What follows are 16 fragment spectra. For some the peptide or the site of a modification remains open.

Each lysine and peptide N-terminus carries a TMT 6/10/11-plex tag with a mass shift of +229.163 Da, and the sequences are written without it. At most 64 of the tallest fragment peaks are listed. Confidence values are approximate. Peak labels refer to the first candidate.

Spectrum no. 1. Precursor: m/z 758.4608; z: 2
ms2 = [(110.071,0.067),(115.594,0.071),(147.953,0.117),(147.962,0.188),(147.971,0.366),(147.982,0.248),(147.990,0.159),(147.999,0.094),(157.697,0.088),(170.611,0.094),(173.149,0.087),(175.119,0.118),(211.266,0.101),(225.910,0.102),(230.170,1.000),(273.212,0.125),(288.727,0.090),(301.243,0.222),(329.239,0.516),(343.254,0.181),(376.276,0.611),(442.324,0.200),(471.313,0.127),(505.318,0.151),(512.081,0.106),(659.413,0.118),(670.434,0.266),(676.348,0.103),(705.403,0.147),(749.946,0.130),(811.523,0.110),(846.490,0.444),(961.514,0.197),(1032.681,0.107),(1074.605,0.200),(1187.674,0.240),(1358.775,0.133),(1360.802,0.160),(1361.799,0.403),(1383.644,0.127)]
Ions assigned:
230.170: tag ion
301.243: a(1)
329.239: b(1)
376.276: y(1)
442.324: b(2)
505.318: y(2)
670.434: b(4)
749.946: p-NH3^2
846.490: y(6)
961.514: y(7)
1074.605: y(8)
1187.674: y(9)
Peptide matches: {"VILDGNGLEK": "90%"}

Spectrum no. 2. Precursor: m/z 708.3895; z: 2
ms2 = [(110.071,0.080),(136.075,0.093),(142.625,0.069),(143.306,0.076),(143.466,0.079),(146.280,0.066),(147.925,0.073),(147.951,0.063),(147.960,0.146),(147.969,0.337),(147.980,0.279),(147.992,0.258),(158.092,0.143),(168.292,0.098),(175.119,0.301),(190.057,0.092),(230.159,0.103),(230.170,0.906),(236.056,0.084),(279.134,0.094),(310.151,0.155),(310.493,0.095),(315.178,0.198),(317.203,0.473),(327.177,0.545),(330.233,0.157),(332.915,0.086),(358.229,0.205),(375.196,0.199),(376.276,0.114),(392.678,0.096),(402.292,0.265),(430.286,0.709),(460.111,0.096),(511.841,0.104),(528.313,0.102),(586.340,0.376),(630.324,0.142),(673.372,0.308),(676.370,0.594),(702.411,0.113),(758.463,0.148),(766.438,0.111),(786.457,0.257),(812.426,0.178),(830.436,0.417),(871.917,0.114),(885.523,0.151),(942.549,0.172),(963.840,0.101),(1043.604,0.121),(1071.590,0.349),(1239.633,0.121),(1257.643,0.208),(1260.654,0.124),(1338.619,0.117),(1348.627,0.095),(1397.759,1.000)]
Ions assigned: no ion series assigned
Peptide matches: not identified

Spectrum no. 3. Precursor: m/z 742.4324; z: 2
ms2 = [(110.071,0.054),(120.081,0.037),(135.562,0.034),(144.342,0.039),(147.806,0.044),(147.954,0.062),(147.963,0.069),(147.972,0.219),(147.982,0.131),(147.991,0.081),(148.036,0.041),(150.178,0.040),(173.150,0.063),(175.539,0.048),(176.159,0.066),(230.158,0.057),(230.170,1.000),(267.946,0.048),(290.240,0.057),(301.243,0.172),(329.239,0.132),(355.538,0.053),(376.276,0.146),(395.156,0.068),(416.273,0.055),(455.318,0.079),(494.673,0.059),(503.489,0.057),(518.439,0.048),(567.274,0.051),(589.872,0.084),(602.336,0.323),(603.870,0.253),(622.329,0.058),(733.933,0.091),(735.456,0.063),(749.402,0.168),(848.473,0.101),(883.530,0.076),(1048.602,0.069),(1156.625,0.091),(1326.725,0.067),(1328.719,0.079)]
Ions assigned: no ion series assigned
Peptide matches: not identified

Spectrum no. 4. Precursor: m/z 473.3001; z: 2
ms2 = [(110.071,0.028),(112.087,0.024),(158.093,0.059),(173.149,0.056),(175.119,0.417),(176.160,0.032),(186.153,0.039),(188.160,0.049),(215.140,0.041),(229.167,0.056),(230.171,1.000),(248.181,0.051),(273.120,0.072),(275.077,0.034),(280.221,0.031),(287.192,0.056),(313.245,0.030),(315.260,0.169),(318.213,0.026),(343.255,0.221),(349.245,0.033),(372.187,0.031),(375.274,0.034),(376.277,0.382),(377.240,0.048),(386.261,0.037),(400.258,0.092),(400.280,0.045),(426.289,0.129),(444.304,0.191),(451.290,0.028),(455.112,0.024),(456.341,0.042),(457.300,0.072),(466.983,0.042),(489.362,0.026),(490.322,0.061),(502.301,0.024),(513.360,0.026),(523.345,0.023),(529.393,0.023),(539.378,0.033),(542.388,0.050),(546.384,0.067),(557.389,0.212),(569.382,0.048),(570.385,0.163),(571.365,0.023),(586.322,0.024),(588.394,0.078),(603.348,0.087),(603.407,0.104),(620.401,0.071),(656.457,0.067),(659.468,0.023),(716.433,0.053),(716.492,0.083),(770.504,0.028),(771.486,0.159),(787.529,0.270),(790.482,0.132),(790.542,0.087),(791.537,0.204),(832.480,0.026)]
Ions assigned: no ion series assigned
Peptide matches: no peptide assigned

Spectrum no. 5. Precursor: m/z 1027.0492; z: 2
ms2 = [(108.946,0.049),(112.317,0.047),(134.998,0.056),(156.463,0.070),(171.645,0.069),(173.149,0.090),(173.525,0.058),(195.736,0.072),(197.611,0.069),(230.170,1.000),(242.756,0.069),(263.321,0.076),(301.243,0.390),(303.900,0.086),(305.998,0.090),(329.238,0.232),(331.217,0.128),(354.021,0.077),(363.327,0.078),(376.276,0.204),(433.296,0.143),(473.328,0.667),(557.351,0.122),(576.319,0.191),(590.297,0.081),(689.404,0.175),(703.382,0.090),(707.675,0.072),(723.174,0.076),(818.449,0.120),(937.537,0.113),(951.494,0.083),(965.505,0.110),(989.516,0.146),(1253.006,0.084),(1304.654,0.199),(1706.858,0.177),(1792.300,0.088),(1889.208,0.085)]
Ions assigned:
230.170: tag ion
331.217: b(1)
376.276: y(1)
473.328: y(2)
576.319: b(4)
689.404: b(5)
818.449: b(6)
951.494: y(6)
989.516: b(8)
1304.654: b(11)
Peptide matches: {"TGSTLENGISDFEPK": "95%"}

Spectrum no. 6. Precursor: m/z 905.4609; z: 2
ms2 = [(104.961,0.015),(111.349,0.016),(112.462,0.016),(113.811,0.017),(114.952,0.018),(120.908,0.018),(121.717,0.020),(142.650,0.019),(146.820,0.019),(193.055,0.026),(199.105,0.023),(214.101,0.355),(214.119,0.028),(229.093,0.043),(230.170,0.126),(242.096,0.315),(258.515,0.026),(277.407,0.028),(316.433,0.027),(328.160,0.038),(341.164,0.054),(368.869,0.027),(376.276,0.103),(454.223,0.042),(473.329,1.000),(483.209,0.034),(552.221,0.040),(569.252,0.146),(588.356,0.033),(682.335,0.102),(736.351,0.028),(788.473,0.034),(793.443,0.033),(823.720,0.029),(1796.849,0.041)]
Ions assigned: no ion series assigned
Peptide matches: unknown

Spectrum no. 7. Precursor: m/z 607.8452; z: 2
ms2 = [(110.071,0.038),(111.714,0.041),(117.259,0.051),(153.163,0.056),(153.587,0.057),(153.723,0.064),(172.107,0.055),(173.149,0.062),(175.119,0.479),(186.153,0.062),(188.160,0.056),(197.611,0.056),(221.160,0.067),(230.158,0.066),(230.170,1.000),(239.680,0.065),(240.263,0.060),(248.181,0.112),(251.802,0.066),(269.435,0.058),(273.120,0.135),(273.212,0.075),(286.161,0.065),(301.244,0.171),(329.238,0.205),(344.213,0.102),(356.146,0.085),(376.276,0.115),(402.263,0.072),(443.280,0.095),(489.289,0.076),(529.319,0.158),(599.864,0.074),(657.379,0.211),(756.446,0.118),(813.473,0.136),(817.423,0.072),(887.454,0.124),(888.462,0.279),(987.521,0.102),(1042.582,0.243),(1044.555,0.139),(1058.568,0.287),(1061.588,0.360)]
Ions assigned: no ion series assigned
Peptide matches: none found

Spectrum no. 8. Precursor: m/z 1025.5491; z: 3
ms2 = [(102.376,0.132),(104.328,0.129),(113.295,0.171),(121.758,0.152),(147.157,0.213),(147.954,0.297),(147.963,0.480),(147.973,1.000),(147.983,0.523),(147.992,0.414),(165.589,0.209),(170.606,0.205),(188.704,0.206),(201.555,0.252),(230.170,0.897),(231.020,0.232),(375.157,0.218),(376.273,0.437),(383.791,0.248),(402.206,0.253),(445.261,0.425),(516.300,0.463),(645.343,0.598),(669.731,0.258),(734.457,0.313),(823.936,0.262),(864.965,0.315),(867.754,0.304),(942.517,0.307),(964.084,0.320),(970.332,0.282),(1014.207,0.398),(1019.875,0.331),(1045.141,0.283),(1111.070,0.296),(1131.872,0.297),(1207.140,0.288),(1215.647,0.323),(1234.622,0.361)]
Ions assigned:
230.170: tag ion
376.273: y(1)
445.261: b(2)
516.300: b(3)
645.343: b(4)
942.517: b(7)
1019.875: p-NH3^3
1207.140: y(18)-NH3^2
1215.647: y(18)^2
1234.622: y(9)
Peptide matches: {"SQAEPLSGNKEQLADTNSNQQK": "90%"}

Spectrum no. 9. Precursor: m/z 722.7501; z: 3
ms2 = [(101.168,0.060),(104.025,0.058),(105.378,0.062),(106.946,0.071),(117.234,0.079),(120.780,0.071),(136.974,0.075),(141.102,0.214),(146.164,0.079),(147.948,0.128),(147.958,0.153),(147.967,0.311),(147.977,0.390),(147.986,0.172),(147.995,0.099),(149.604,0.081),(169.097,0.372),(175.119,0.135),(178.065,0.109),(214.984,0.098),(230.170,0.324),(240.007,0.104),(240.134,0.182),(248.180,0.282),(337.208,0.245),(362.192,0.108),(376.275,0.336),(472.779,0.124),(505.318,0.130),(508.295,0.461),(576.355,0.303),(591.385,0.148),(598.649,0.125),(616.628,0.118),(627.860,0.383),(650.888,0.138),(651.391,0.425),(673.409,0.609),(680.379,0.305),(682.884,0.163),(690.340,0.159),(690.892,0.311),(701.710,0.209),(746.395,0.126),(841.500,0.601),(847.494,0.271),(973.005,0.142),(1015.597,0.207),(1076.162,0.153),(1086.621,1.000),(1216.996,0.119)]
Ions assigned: no ion series assigned
Peptide matches: no confident match

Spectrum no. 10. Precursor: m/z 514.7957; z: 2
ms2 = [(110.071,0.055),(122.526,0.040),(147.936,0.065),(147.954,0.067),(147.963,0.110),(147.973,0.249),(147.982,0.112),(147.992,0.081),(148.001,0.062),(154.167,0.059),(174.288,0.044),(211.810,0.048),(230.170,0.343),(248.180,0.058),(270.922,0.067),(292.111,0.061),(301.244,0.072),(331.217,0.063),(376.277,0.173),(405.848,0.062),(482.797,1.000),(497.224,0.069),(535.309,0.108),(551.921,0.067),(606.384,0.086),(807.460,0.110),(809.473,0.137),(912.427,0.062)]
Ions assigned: no ion series assigned
Peptide matches: none found

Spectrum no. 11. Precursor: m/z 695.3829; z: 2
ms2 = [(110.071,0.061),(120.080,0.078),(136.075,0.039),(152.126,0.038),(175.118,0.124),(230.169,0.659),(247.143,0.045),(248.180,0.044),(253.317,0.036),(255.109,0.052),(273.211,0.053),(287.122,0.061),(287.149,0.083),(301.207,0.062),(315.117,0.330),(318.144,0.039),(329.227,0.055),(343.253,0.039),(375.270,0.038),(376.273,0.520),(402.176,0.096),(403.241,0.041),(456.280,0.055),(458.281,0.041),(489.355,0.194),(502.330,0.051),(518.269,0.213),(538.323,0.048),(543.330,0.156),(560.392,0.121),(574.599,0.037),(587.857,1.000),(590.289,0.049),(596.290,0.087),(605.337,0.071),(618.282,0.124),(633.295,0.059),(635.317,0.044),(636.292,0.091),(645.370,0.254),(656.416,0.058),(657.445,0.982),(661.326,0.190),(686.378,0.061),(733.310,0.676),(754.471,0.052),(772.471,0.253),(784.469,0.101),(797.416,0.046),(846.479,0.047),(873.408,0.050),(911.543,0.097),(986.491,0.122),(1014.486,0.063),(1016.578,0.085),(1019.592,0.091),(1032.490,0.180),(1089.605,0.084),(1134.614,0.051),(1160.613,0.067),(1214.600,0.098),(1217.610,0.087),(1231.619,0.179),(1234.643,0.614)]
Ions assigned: no ion series assigned
Peptide matches: unknown

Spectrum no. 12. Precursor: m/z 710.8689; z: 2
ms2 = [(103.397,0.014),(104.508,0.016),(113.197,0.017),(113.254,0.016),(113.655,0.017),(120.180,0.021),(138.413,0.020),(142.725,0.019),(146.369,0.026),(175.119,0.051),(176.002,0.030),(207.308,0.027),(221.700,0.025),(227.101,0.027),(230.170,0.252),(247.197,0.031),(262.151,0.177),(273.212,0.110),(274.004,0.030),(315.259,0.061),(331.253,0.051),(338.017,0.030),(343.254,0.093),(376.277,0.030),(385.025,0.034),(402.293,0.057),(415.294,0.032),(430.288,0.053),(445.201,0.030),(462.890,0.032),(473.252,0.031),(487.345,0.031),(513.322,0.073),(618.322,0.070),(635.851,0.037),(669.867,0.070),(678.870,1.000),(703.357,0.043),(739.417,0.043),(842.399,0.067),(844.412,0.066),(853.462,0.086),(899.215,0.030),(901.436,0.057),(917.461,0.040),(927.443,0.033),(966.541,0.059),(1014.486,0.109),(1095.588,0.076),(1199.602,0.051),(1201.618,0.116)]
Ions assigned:
175.119: y(1)
230.170: tag ion
262.151: y(2)
315.259: a(1)
343.254: b(1)
402.293: a(2)
430.288: b(2)
513.322: b(3)-CH4SO
618.322: y(5)
678.870: p-CH4SO^2
739.417: b(5)-CH4SO
844.412: y(7)
853.462: b(6)-CH4SO
917.461: b(6)
966.541: b(7)-CH4SO
1014.486: y(9)-CH4SO
1095.588: b(8)-CH4SO
Peptide matches: {"LSM[Oxidation]PENLESR": "95%"}

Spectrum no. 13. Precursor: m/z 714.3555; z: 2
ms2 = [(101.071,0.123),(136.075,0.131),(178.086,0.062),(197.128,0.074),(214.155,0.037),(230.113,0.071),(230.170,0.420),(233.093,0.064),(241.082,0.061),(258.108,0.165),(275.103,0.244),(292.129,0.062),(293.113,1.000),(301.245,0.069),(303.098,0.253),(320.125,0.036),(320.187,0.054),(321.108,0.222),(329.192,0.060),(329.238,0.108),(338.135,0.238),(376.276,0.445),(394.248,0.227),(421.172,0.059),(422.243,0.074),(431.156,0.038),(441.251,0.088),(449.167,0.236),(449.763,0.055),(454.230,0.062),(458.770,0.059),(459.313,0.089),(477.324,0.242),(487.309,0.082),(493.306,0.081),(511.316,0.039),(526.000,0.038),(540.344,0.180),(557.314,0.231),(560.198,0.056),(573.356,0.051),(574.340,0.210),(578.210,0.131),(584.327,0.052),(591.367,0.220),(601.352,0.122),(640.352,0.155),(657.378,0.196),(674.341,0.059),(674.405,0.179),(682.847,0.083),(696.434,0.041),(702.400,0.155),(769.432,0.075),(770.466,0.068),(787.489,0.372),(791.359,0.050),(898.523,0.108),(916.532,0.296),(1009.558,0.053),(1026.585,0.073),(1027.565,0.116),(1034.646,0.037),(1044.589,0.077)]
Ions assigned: no ion series assigned
Peptide matches: not identified

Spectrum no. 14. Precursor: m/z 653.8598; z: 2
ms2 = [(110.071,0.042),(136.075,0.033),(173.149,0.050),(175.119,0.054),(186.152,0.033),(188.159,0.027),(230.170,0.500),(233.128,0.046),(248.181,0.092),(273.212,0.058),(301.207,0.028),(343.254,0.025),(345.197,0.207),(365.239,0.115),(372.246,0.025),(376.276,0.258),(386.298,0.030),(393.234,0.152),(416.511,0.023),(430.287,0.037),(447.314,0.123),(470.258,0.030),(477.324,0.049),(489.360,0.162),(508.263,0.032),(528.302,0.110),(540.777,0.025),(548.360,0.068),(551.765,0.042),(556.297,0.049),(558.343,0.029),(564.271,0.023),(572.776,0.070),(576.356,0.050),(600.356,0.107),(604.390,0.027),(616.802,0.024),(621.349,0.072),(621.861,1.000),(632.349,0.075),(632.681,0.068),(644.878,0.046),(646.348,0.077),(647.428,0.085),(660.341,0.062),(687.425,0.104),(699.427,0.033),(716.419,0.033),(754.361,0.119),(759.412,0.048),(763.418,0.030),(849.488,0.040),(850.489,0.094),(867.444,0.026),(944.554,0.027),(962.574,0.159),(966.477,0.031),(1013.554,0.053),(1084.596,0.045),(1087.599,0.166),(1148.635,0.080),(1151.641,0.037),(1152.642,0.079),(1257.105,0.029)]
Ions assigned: no ion series assigned
Peptide matches: no confident match

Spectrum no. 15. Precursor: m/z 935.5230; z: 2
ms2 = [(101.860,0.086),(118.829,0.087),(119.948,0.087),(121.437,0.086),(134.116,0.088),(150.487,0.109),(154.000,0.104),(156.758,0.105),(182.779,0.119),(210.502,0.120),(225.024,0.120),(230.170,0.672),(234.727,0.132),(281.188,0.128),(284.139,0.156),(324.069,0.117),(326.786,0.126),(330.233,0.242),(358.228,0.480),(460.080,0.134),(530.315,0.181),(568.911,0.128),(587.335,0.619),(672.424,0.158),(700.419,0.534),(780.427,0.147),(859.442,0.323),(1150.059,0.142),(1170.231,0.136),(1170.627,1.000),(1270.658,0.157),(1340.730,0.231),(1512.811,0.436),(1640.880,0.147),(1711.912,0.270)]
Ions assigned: no ion series assigned
Peptide matches: no confident match

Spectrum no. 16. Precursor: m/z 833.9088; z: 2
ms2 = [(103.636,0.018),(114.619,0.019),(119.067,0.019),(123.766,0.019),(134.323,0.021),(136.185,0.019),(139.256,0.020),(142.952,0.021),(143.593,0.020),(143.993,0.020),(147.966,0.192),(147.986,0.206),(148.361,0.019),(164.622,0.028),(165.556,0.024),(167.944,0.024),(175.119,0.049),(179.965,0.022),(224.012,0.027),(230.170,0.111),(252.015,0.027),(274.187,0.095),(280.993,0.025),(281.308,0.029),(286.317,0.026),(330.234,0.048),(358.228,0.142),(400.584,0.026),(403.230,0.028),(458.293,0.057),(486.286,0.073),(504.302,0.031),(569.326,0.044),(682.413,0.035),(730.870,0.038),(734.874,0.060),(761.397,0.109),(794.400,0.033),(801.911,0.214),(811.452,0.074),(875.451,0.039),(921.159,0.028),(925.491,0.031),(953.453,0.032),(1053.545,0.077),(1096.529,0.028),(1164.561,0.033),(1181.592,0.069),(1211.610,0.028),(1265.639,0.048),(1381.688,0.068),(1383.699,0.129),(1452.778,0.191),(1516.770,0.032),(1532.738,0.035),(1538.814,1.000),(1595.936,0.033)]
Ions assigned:
175.119: y(1)
230.170: tag ion
274.187: y(2)
330.234: a(1)
358.228: b(1)
403.230: y(3)
458.293: a(2)
486.286: b(2)
569.326: b(3)-CH4SO
682.413: b(4)-CH4SO
801.911: p-CH4SO^2
811.452: b(5)-CH4SO
875.451: b(5)
925.491: b(6)-CH4SO
1053.545: b(7)-CH4SO
Peptide matches: {"QQM[Oxidation]LENQM[Oxidation]EVR": "70%"}

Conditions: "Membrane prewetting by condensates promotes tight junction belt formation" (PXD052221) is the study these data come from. The sample is from Canis lupus familiaris. The sample was digested using trypsin. Instrument = Orbitrap Fusion Lumos.